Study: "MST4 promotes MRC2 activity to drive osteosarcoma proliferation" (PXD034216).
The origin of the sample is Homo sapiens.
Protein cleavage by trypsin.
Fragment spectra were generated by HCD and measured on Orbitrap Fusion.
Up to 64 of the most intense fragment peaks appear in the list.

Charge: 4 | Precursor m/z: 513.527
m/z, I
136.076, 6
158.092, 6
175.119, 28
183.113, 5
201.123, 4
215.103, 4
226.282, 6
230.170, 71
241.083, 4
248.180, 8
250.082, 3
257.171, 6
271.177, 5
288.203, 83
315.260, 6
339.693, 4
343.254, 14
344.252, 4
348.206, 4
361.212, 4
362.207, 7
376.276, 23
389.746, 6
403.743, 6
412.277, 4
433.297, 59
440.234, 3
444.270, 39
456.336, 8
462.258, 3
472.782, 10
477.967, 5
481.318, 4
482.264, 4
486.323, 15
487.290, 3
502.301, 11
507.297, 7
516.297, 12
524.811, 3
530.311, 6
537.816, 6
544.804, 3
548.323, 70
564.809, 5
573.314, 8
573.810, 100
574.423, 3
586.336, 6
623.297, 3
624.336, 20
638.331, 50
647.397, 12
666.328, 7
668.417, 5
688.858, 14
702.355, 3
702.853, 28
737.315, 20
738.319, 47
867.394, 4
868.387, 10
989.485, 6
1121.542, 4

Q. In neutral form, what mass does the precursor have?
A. First m/z − 1.00728, then × 4: 2050.079 Da.

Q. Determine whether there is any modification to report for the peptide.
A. Yes (a TMT 6/10/11-plex tag on the N-terminus, a TMT 6/10/11-plex tag on K1 and a TMT 6/10/11-plex tag on K14).

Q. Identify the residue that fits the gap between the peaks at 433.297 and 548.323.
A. Observed difference: 115.026. Matching residue: aspartate (D). Residue mass: 115.027.

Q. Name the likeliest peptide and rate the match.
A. (+229.16)-K(+229.16)GAGDGSDEEVDGK(+229.16)
Match confidence: 0.99

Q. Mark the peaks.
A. 376.276 is y1+ +K(+229.16); 433.297 is y2+ +G; 548.323 is y3+ +D; 647.397 is y4+ +V; 444.270 is b5++; 472.782 is b6++ +G; 516.297 is b7++ +S; 573.810 is b8++ +D; 638.331 is b9++ +E; 702.853 is b10++ +E; 530.311 is y3-H2O+; 507.297 is b7-H2O++; 564.809 is b8-H2O++; 215.103 is internal VD; 230.170 is intact tag

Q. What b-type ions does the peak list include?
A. b5, b6, b7, b8, b9 and b10.

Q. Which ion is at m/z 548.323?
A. What appears at m/z 548.323 is y3+, namely the last 3 residues (DGK), charge 1+.

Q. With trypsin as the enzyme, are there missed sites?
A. The count is 1, after K1.

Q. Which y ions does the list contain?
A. y1, y2, y3 and y4.